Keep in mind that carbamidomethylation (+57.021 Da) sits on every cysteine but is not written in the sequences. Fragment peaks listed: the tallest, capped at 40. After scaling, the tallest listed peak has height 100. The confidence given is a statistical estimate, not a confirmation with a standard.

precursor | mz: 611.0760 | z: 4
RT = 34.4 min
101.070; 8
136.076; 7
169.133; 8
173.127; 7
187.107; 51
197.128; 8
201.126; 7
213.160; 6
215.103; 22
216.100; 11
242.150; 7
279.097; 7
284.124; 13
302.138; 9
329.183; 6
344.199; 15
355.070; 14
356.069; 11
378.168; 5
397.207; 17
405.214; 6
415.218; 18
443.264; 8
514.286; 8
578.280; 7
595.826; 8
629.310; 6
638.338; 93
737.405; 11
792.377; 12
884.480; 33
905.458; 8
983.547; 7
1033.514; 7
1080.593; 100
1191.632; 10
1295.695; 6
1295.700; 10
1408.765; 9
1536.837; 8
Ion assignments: 638.338 = y6, 737.405 = y7 +V, 884.480 = y8 +F, 983.547 = y9 +V, 1080.593 = y10 +P, 1295.695 = y12 +SQ, 1408.765 = y13 +I, 1536.837 = y14 +Q, 215.103 = b2 +DV, 302.138 = b3 +S, 415.218 = b4 +L, 514.286 = b5 +V, 629.310 = b6 +D, 792.377 = b7 +Y, 905.458 = b8 +I, 1033.514 = b9 +Q, 1191.632 = y11-NH3, 595.826 = y11-H2O++, 284.124 = b3-H2O, 397.207 = b4-H2O, 187.107 = a2, 169.133 = int PV-CO, 197.128 = int PV, 213.160 = int LV, 216.100 = int SQ, 242.150 = int IQ, 279.097 = int DY, 329.183 = int QIS, 344.199 = int PVF, 378.168 = int VDY, 405.214 = int YIQ, 443.264 = int PVFV, 101.070 = Q immonium, 136.076 = Y immonium
Peptide call: DVSLVDYIQISQPVFVPHTAGR [99%]
Modifications: none
Calculated monoisotopic mass: 2440.2751 Da
Matched intensity: 91%
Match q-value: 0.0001
Precursor neutral mass: 2440.275 Da
Residues whose order the peaks leave open: D1-V2, S11-Q12, P17-R22

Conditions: Sample details: organism: Schwanniomyces etchellsii; strain: CECT 11406; material: yeast cells. Protease: trypsin. Spectra from TripleTOF 6600+.